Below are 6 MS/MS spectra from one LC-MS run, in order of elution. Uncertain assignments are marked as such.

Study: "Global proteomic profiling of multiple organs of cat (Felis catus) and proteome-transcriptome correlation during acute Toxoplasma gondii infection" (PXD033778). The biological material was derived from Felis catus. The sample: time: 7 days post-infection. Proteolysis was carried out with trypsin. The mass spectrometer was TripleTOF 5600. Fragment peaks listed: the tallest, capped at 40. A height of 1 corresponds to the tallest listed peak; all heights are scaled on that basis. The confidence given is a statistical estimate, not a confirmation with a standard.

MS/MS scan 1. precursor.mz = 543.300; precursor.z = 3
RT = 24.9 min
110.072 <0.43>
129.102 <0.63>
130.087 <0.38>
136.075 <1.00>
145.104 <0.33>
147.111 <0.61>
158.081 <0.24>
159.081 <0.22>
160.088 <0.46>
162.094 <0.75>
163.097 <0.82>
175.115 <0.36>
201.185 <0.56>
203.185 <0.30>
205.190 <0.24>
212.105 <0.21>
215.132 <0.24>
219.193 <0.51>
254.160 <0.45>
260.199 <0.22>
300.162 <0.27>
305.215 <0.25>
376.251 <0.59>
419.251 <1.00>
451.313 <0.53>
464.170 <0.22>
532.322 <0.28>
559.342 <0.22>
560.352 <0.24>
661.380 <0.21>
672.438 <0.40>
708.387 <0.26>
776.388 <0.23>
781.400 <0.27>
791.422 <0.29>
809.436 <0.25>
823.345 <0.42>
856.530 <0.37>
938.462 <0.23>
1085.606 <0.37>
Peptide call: no reliable match

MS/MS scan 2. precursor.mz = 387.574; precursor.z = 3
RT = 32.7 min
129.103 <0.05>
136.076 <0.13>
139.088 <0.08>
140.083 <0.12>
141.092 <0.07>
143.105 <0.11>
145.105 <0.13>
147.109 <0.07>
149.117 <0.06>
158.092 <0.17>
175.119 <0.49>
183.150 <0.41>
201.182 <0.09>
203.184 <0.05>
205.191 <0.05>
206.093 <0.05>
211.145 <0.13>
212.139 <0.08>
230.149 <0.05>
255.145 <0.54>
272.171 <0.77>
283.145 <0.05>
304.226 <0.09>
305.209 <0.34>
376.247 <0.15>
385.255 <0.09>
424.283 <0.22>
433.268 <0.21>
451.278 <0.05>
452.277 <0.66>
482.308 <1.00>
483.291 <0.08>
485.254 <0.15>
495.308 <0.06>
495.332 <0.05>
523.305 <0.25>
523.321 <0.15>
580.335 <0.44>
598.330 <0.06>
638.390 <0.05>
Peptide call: [iTRAQ8plex]-QFPVLPR
Chance of being right: 0.75
Fragment assignments: y2 (272.171), y2-17 (255.145), y1 (175.119), b2 (580.335), b1 (433.268), y1-17 (158.092), y3 (385.255)

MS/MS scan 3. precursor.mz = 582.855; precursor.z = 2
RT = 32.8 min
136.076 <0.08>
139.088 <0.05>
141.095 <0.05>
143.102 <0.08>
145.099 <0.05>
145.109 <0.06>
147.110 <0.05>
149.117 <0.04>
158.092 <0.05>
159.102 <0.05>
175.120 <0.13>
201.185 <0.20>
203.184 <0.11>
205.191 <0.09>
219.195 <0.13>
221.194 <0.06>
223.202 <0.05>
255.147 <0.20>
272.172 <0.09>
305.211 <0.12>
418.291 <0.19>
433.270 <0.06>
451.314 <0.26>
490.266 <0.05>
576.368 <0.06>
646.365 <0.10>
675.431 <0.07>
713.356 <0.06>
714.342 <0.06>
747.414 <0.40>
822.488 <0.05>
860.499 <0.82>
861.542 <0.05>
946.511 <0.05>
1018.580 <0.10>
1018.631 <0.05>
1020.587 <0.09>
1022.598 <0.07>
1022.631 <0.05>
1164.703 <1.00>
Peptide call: [iTRAQ8plex]-LTGVFAPR
Chance of being right: 0.90
Fragment assignments: p (1164.703), y7 (747.414), y2-17 (255.147), b1 (418.291), y1 (175.120), intact tag (305.211), y6 (646.365), y2 (272.172), b4 (675.431), b3 (576.368), b5 (822.488), y1-17 (158.092)

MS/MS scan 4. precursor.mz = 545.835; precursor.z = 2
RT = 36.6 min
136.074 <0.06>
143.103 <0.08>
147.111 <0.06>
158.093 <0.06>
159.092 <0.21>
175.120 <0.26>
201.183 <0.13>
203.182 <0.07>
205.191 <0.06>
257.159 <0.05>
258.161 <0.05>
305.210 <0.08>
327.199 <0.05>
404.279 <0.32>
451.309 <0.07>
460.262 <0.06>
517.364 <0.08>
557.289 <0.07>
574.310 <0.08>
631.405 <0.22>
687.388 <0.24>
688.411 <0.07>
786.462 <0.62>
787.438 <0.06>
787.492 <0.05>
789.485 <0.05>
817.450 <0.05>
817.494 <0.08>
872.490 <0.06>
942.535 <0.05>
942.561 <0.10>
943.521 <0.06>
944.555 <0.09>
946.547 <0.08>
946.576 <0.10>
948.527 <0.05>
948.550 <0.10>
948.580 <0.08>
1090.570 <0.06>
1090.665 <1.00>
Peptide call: unidentified

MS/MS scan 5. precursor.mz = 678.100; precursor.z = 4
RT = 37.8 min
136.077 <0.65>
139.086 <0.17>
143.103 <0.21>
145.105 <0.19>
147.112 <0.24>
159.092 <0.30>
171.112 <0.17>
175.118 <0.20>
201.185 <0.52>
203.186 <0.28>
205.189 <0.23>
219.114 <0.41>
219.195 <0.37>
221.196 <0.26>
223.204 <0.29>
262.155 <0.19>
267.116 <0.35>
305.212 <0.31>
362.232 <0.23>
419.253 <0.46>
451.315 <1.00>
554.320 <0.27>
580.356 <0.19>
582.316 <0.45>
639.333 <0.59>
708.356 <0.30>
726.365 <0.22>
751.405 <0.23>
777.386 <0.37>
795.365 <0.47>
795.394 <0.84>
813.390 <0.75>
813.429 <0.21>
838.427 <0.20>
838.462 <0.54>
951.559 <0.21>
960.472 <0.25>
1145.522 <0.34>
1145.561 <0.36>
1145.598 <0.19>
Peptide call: not identified

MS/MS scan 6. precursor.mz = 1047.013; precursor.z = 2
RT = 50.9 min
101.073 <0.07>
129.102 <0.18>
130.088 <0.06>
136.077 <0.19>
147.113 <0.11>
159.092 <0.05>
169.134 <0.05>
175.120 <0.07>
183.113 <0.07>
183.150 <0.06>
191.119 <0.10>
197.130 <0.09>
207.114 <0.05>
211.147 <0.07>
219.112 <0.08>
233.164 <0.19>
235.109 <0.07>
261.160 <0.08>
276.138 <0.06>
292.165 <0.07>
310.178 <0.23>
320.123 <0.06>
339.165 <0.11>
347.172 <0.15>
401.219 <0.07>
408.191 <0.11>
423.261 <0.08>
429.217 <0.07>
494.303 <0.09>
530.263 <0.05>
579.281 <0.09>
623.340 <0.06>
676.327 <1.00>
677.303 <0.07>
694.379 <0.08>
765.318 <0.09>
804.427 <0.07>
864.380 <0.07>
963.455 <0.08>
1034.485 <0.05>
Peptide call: no reliable match